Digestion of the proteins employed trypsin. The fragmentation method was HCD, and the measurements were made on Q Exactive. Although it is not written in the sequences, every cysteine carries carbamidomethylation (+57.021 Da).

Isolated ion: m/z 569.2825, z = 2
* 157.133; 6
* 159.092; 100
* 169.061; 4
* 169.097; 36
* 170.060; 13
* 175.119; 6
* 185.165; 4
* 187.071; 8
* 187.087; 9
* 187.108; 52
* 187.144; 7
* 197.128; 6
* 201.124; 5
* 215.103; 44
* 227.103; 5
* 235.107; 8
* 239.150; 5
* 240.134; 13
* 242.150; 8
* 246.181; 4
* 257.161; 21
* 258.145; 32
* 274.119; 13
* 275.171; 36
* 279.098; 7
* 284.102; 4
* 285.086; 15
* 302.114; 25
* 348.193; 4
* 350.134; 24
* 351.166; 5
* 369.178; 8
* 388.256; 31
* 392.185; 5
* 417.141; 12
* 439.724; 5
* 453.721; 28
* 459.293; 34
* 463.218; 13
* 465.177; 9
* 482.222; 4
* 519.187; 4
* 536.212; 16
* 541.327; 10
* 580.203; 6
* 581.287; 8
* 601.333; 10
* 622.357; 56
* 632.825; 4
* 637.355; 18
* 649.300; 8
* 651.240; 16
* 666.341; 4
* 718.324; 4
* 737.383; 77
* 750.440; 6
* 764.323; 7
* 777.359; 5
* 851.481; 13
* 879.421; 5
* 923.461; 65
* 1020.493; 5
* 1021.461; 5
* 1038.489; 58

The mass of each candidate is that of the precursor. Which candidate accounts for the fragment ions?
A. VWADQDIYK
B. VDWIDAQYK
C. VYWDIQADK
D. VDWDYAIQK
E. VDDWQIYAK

Pick D, VDWDYAIQK.

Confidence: confident, 99%
Fragment annotation:
mz,ion
159.092,immonium W
187.108,a2
215.103,b2
235.107,int(YA)
242.150,int(IQ)
257.161,y2-H2O
258.145,y2-NH3
274.119,int(DW-CO)
275.171,y2
279.098,int(DY)
302.114,int(DW)
348.193,int(YAI)
350.134,int(DYA)
388.256,y3
417.141,int(DWD)
453.721,y7-NH3 2+
459.293,y4
463.218,int(DYAI)
465.177,int(WDY)
536.212,int(WDYA)
580.203,int(DWDY)
622.357,y5
737.383,y6
923.461,y7
1021.461,y8-NH3
1038.489,y8